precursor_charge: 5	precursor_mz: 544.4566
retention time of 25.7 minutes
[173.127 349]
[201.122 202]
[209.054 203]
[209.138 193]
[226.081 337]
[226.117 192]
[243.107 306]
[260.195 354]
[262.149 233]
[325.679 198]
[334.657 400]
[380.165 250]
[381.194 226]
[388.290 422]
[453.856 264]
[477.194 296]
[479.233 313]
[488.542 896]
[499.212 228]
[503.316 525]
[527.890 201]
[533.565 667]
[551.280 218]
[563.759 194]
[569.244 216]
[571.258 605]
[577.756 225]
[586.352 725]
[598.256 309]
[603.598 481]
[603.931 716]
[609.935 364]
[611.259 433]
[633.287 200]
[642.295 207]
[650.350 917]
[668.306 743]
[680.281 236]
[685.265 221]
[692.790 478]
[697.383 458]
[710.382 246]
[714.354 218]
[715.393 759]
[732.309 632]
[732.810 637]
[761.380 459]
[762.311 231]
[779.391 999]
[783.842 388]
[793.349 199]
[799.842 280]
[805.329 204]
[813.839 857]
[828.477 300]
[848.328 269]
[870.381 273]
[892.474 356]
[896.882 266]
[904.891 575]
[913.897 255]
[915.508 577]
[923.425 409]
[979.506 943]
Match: NQHVYHGGNFHGDYISLEM[Oxidation]DKLK
Confidence in the match: 99%
Elemental formula: C120H176N34O37S | Error: -7.0 ppm | Matched intensity: 58% | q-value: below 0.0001 | Measured neutral mass: 2717.247 Da | Residues whose order the peaks leave open: N1-Q2, H6-F10, G12-D13, L22-K23
What each peak is: 260.195 = y2+ | 388.290 = y3+ | 503.316 = y4+ | 650.350 = y5+ | 325.679 = y5++ | 779.391 = y6+ | 892.474 = y7+ | 979.506 = y8+ | 714.354 = y12++ | 243.107 = b2+ | 380.165 = b3+ | 479.233 = b4+ | 642.295 = b5+ | 577.756 = b10++ | 732.309 = b13++ | 488.542 = b13+++ | 813.839 = b14++ | 870.381 = b15++ | 913.897 = b16++ | 586.352 = y5-CH4SO+ | 715.393 = y6-CH4SO+ | 761.380 = y6-H2O+ | 381.194 = y6-H2O++ | 828.477 = y7-CH4SO+ | 915.508 = y8-CH4SO+ | 226.081 = b2-NH3+ | 569.244 = b10-NH3++ | 805.329 = b14-NH3++ | 904.891 = b16-H2O++ | 173.127 = internal IS-CO | 201.122 = internal IS | 732.810 = b13++ M+1

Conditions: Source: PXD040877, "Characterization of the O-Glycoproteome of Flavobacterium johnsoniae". Sample: Flavobacterium johnsoniae UW101. Experimental condition: strain: UW101; material: soluble fraction; extract: SDS-PAGE gel bands, trypsin digest. Digested with trypsin. MS/MS acquired on Orbitrap Fusion Lumos.